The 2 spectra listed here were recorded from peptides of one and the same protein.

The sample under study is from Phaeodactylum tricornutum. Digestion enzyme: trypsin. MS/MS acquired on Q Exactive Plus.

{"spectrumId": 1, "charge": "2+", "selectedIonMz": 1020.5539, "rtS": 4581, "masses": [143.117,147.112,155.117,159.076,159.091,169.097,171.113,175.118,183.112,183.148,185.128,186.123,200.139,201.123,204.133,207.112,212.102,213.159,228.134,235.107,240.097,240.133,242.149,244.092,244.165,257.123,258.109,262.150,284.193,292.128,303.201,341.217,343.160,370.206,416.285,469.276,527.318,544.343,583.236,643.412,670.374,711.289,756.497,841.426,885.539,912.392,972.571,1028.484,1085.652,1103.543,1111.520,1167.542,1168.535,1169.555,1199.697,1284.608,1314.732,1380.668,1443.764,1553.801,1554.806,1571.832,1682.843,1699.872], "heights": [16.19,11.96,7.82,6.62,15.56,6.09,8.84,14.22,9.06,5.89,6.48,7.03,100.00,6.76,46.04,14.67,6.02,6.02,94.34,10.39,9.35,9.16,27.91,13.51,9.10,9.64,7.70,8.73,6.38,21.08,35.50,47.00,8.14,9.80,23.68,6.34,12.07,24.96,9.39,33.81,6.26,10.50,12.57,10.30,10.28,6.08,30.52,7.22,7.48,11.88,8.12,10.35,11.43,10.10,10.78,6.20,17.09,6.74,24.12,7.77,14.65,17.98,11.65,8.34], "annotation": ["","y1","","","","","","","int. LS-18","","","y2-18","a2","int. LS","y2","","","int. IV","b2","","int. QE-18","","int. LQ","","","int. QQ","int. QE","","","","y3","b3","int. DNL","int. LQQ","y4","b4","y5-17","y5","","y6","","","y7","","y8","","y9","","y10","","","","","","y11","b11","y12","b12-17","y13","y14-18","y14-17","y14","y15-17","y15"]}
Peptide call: NILQQEDNLSEIVQLVGK [0.99]

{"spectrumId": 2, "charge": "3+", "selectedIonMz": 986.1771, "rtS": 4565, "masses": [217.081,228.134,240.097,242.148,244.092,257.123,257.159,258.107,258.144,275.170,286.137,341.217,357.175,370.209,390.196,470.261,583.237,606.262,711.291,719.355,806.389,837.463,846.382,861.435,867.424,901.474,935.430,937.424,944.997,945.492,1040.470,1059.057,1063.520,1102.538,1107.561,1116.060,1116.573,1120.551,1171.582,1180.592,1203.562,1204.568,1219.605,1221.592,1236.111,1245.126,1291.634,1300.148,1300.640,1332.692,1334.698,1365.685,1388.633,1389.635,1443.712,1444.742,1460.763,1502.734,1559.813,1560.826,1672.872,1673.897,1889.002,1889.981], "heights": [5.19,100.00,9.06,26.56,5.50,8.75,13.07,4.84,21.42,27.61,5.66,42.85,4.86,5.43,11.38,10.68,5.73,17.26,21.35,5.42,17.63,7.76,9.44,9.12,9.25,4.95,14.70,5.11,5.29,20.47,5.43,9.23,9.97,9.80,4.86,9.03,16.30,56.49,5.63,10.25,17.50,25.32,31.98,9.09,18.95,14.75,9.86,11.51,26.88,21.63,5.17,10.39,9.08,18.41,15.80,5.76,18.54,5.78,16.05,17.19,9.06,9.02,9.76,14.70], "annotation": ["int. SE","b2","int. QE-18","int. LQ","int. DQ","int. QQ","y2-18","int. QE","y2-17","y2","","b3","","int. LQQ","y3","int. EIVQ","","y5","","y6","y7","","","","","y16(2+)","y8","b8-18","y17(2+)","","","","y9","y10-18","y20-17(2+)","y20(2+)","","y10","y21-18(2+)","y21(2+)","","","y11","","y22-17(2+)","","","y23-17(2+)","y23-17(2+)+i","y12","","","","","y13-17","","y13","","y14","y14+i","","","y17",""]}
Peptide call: NILQQEDNLSEIVQLVGKESLSEDQK [0.99]

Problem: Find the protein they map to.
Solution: H(+)-transporting two-sector ATPase (PTTT1_LOCUS9686, A0A8J9X105).

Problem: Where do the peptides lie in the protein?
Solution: NILQQEDNLSEIVQLVGK (373-390), NILQQEDNLSEIVQLVGKESLSEDQK (373-398).

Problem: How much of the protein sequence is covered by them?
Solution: Coverage = 26/509 residues = 5%.